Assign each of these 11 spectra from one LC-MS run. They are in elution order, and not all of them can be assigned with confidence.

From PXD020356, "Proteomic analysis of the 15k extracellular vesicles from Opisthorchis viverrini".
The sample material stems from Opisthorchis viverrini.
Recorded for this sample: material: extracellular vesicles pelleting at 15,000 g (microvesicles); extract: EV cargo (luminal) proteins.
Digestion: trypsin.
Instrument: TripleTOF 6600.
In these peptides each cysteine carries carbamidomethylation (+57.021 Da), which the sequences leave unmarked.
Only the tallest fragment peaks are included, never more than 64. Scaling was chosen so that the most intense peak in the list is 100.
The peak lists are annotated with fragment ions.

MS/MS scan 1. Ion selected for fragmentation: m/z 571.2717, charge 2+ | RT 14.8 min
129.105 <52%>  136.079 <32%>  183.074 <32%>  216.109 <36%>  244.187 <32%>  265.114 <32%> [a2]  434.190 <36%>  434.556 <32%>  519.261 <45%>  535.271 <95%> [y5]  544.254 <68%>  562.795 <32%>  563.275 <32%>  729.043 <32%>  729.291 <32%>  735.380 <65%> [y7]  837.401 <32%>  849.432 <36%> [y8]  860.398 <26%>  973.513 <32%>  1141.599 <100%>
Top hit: EYNSLTGTEK
Probability correct: 0.90

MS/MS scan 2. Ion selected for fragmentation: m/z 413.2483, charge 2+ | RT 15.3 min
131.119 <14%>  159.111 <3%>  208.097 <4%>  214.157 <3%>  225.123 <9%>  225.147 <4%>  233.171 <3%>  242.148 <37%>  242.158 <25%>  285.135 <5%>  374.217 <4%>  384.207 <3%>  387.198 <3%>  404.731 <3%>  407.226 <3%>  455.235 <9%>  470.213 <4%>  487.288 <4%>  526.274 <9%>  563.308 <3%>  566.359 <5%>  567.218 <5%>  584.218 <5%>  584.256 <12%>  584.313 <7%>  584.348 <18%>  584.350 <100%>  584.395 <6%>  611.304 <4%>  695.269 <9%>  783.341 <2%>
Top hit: not identified

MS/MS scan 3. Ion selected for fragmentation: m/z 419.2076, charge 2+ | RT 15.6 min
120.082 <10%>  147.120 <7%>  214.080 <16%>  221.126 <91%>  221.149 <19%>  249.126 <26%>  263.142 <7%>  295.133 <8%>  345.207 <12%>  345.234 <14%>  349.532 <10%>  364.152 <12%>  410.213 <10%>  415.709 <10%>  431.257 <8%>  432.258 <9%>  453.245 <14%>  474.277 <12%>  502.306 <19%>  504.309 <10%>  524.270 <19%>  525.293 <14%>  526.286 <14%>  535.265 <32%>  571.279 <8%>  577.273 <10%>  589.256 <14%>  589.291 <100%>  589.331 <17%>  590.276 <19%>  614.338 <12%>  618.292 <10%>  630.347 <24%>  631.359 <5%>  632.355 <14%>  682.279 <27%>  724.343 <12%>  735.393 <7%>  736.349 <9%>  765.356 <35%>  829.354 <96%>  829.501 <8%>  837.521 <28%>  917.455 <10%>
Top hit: none found

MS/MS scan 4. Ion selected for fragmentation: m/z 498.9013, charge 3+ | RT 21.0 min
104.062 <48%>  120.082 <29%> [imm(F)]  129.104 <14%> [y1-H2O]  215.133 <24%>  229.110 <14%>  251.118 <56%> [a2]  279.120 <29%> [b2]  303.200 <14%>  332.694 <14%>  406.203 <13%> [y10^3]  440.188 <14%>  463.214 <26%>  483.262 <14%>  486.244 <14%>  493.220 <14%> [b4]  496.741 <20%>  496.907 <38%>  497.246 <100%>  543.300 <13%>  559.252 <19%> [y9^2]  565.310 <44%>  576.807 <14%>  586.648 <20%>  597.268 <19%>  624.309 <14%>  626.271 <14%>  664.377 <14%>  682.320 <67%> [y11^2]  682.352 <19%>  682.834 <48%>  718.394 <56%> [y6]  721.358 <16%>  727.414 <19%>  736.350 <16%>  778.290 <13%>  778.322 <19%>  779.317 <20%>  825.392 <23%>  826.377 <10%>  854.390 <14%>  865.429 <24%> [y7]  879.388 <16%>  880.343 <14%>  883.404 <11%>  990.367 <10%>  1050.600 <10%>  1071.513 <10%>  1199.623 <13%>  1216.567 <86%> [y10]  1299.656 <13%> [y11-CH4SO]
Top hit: MFVDHM[Oxidation]PNNFVK
Probability correct: 0.70
Alternatives: other, probability 0.30

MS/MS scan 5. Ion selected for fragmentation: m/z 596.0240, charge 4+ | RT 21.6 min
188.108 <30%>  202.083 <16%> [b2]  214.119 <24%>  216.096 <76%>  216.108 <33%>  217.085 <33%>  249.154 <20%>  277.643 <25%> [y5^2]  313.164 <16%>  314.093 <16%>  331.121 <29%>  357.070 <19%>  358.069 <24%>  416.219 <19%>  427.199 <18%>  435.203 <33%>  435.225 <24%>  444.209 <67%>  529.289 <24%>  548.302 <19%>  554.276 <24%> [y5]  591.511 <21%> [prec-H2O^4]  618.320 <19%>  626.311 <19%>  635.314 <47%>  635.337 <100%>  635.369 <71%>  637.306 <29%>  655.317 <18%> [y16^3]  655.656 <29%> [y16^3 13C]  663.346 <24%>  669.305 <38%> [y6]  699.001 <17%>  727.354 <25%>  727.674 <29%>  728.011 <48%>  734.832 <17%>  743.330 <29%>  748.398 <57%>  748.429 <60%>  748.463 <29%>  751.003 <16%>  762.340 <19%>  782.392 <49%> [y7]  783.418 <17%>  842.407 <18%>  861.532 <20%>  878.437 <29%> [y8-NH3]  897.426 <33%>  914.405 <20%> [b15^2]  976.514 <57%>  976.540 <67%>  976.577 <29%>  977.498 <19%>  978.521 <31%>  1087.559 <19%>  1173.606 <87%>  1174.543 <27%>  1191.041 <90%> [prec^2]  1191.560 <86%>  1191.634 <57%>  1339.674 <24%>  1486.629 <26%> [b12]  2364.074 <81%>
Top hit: NSSETEKEHWEEIIDGHGQR
Probability correct: 0.90

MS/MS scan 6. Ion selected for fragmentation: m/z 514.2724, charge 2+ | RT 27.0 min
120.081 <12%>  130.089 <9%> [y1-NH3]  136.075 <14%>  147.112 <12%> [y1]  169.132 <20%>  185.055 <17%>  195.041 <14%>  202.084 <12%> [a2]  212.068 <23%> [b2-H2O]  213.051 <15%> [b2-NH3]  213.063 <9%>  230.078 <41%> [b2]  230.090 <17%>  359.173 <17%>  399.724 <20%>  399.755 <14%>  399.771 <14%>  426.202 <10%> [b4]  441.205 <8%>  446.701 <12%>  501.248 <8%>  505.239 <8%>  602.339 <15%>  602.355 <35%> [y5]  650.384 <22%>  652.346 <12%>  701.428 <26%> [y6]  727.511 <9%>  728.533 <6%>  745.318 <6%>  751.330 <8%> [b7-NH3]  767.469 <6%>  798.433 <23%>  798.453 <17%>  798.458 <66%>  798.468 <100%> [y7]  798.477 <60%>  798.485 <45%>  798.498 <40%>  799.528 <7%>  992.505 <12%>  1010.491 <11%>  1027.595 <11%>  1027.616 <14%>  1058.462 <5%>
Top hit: DNPVNDLLK
Probability correct: 0.75
Alternatives: other, probability 0.25

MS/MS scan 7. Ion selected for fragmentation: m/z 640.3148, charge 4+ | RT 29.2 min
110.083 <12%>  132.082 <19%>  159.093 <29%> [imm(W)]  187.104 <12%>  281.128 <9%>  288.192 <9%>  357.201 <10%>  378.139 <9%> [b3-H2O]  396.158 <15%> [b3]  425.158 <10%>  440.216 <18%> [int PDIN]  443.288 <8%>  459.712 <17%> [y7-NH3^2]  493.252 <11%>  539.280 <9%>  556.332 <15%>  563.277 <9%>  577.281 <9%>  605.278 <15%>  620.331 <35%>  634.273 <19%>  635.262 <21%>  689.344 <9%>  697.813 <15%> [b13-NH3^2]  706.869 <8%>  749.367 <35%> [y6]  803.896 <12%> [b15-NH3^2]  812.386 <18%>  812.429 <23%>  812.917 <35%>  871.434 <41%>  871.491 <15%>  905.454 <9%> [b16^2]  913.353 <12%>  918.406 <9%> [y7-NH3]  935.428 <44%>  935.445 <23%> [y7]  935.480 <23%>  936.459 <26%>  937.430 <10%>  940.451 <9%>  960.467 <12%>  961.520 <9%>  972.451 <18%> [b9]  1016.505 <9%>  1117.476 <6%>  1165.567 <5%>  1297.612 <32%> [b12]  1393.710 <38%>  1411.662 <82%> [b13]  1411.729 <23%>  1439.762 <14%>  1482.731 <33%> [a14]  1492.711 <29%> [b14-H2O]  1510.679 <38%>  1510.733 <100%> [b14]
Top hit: EEHGPATLHPDINVIWENM[Oxidation]ALR
Probability correct: 0.90

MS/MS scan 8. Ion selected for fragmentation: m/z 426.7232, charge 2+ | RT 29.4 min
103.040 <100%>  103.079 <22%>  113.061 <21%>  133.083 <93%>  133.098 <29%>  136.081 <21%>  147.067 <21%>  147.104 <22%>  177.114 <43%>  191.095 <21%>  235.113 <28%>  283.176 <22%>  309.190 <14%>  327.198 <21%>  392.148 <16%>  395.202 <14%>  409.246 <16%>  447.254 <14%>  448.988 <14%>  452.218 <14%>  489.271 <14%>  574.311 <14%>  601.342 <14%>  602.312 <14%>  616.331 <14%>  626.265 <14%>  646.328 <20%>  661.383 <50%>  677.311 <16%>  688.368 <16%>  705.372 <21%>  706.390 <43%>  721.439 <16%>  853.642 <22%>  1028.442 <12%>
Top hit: none found

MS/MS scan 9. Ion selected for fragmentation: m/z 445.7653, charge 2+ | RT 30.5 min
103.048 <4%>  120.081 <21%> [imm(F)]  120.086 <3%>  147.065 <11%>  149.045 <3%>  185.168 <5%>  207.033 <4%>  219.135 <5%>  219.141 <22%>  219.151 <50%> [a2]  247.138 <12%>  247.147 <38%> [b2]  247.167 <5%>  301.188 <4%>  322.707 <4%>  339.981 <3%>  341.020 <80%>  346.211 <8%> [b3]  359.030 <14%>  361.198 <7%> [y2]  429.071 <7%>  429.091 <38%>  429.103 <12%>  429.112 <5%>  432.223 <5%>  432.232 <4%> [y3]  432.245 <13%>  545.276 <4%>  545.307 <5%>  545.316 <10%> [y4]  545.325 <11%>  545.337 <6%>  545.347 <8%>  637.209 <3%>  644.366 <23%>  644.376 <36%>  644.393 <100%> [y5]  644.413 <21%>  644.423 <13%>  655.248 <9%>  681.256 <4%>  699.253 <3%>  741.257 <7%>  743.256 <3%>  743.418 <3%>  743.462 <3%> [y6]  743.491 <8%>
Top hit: FVVLAWR
Probability correct: 0.70
Alternatives: other, probability 0.30

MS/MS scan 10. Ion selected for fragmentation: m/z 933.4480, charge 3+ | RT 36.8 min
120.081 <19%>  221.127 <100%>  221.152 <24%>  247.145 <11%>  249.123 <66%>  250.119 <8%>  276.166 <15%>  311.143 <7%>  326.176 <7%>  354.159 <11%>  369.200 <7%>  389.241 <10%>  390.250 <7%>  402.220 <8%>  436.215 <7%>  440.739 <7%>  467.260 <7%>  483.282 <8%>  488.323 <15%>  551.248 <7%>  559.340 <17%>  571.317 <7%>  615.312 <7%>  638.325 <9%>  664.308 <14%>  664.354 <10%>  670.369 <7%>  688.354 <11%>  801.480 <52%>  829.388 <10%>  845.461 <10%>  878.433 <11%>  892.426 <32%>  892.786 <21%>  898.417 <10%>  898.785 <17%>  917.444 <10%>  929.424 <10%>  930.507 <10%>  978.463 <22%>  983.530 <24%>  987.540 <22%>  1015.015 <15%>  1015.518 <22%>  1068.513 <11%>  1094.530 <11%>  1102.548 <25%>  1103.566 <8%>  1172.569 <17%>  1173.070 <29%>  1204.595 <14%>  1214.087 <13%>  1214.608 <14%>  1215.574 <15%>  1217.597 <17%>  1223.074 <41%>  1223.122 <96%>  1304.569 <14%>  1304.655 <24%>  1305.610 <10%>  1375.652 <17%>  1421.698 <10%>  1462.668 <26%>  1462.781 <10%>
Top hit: no peptide assigned

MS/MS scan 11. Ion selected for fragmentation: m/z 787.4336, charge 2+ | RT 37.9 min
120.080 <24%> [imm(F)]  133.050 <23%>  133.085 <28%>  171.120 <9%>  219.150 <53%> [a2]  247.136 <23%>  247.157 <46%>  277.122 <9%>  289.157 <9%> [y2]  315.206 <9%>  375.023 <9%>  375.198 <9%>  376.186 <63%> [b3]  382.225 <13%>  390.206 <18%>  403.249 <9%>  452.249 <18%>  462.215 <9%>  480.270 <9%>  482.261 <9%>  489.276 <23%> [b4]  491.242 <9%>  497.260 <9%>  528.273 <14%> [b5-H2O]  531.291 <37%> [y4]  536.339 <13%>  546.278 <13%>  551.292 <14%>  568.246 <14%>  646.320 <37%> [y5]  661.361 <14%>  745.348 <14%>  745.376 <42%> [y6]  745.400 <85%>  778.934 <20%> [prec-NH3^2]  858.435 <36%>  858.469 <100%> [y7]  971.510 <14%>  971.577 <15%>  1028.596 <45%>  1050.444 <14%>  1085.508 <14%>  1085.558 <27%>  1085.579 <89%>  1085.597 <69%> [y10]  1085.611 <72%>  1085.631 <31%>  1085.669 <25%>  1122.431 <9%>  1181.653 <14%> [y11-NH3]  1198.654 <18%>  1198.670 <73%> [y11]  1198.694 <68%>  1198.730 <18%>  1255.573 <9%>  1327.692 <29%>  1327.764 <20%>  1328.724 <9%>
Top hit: VFELGGLIVDELNR
Probability correct: 0.98